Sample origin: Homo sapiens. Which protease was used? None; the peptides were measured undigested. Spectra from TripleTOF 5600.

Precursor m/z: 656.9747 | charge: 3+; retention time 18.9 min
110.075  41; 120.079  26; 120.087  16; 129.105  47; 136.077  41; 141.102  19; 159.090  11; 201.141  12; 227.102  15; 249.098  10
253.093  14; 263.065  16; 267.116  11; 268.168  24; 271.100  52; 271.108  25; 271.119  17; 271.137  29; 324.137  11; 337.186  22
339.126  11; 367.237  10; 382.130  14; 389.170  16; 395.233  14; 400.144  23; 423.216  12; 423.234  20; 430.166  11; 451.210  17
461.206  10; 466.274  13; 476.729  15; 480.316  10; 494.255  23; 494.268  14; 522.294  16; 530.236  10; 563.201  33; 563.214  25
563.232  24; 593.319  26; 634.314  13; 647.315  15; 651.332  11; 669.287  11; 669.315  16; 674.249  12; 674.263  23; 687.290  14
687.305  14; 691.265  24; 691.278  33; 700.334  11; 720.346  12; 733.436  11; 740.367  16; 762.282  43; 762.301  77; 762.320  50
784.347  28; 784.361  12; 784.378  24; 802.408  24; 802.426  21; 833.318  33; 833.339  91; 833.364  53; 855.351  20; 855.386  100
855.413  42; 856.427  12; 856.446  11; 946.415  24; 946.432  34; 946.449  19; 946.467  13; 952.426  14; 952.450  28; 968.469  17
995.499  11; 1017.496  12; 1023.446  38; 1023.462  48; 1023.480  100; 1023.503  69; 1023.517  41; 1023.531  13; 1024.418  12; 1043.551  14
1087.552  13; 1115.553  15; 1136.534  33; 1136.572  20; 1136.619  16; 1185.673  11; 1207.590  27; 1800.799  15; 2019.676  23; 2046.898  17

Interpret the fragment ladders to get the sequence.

Precursor m/z 656.9747 at 3+ works out to 1967.902 Da neutral mass.

Take water plus a proton (19.018) as the start and read the y series from the C-terminus:
y2 271.100: +252.082 = tentatively D + H, order unknown
y3 400.144: +129.044 = E
y4 563.214: +163.070 = Y
y5 691.265: +128.051 = Q
y6 762.301: +71.036 = A
y7 833.339: +71.038 = A
y8 946.432: +113.093 = L/I
y? 1800.799: +854.367 = residues not identified by this step
The gap from the last y ion to the whole peptide (MH+) is 168.11, which corresponds to residues not identified by this step

b series, N-terminal residue first, counted from a proton (1.007):
b? 494.255: +493.248 = residues not identified by this step
b? 593.319: +99.064 = V
b? 740.367: +147.048 = M(+15.99)
b? 855.386: +115.019 = D
b? 952.450: +97.064 = P
b? 1023.480: +71.030 = A
b? 1136.572: +113.092 = L/I
b? 1207.590: +71.018 = A

Joining the ladders at b 494.255 and y 1800.799: 325.14 = residues not identified by this step

That gives {168.11}{325.14}VM(ox)DPALAAQYE{252.082}; these steps do not settle the rest. L stands for leucine or isoleucine, which have the same mass.

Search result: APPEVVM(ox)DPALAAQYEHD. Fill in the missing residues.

- AP: calculated 168.090, observed 168.11
- PEV: calculated 325.164, observed 325.14
- HD: calculated 252.086, observed 252.082
The whole peptide comes to 1967.893 Da, against 1967.902 measured.

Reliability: high, 99%
Fragment matches: 271.100 [y2], 400.144 [y3], 563.214 [y4], 691.265 [y5], 762.301 [y6], 833.339 [y7], 946.432 [y8], 1800.799 [y16], 494.255 [b5], 593.319 [b6], 740.367 [b7], 855.386 [b8], 952.450 [b9], 1023.480 [b10], 1136.572 [b11], 1207.590 [b12], 253.093 [y2-H2O], 382.130 [y3-H2O], 674.249 [y5-NH3], 141.102 [a2], 271.137 [internal AAQ], 461.206 [internal VVM(ox)D], 136.077 [imm Y]